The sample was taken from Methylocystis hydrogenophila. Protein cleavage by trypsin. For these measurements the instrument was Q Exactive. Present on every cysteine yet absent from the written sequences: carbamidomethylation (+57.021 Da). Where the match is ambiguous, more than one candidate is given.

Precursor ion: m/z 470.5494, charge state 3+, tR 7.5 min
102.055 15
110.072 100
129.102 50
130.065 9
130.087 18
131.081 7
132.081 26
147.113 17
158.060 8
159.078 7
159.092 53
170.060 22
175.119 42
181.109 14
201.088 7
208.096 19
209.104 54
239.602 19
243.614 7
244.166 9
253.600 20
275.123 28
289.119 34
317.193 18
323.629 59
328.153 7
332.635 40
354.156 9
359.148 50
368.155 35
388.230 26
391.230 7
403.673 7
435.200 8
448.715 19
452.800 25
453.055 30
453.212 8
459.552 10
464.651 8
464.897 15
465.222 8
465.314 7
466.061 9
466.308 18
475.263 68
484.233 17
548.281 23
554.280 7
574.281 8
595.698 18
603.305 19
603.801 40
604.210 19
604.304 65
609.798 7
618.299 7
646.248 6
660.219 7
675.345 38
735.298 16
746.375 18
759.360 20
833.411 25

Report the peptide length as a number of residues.
Residues: 14.

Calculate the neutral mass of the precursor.
A neutral mass of 1408.626 Da follows from (m/z − 1.00728) × 3.

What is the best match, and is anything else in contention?
HAHCASAAESAAAR (99%)

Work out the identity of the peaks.
imm. H 110.072, y5 475.263, y6 604.304, b6-18^2 323.629, b2 209.104, b7-18^2 359.148, y1 175.119, b6^2 332.635, y7 675.345, b7^2 368.155, b5^2 289.119, y4 388.230, y9 833.411, b4^2 253.600, y3 317.193, y8 746.375, b7 735.298, imm. E 102.055, a2 181.109, b8^2 403.673, int AS 159.078, int AS-28 131.081, b3-18 328.153, int AE 201.088, b6-18 646.248

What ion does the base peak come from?
At m/z 110.072 the ion is imm. H, which denotes the immonium ion of histidine.

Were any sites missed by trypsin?
Missed sites: 0.